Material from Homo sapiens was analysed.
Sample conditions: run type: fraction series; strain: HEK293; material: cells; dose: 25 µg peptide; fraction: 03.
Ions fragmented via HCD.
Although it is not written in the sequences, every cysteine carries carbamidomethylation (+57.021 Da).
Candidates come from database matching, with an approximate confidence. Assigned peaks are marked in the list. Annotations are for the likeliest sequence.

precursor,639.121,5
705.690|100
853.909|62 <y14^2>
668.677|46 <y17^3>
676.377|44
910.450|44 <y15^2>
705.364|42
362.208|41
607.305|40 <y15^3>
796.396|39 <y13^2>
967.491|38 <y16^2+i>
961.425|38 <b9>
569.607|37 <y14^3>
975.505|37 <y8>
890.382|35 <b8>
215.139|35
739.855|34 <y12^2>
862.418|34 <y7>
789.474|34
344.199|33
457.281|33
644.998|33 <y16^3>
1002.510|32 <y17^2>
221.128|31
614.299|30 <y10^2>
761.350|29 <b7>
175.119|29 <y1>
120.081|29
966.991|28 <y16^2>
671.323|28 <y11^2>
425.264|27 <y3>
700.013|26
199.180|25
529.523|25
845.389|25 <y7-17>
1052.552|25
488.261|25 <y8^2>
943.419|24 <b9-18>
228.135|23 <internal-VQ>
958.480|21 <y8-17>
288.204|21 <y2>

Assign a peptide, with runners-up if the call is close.
IQM(+15.99)GSVEEAVQALIDLHNHDLGENHHLR 99%